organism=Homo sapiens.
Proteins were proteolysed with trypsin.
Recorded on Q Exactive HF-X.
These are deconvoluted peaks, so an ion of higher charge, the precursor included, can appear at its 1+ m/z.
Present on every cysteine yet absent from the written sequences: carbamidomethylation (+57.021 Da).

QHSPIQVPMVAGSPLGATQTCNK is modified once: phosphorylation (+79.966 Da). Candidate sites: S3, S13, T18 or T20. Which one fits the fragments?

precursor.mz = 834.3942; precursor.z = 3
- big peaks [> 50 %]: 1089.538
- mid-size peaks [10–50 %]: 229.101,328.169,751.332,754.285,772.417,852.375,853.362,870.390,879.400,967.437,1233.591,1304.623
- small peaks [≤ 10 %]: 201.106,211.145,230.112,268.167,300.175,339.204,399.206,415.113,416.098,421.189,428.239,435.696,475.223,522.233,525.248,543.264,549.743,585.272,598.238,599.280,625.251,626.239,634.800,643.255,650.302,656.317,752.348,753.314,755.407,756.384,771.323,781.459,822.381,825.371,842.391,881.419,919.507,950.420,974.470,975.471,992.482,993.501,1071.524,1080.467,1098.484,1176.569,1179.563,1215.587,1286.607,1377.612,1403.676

S3 is the modified position, so the peptide reads QHS[Phospho]PIQVPMVAGSPLGATQTCNK. Take b7 at 870.390, y12 at 1233.591 and y13 at 1304.623: this evidence fits S3 and not S13. The site that agrees with b7 at 870.390, y8 at 879.400 and y10 at 1089.538 is S3 and not T18. It is S3, and not T20, that fits b7 at 870.390, y8 at 879.400 and y10 at 1089.538.

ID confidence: 99%
Ions assigned: 1089.538 y10, 879.400 y8, 853.362 b7-NH3, 870.390 b7, 1304.623 y13, 754.285 b6-NH3, 229.101 internal PM, 1233.591 y12, 328.169 internal VPM, 967.437 b8, 852.375 b7-H2O, 772.417 b7-H3PO4, 751.332 y6, 1080.467 b9-H2O, 1176.569 y11, 992.482 y9, 522.233 y4, 950.420 b8-NH3, 549.743 b9 2+, 201.106 internal PM-CO, 626.239 b5-NH3, 822.381 y7, 753.314 b6-H2O, 435.696 b7 2+, 421.189 y3, 771.323 b6, 1071.524 y10-H2O, 599.280 b10 2+, 643.255 b5, 339.204 internal PIQ, 1286.607 y13-H2O, 211.145 internal PI, 543.264 internal PMVAGS, 650.302 y5, 399.206 internal PMVA, 268.167 internal PLG, 1403.676 y14, 1098.484 b9, 475.223 b8-H2O 2+, 625.251 b5-H2O, 975.471 y9-NH3, 1215.587 y12-H2O, 634.800 b11 2+, 230.112 internal TQ, 974.470 y9-H2O, 415.113 b3-H2O, 842.391 a7, 416.098 b3-NH3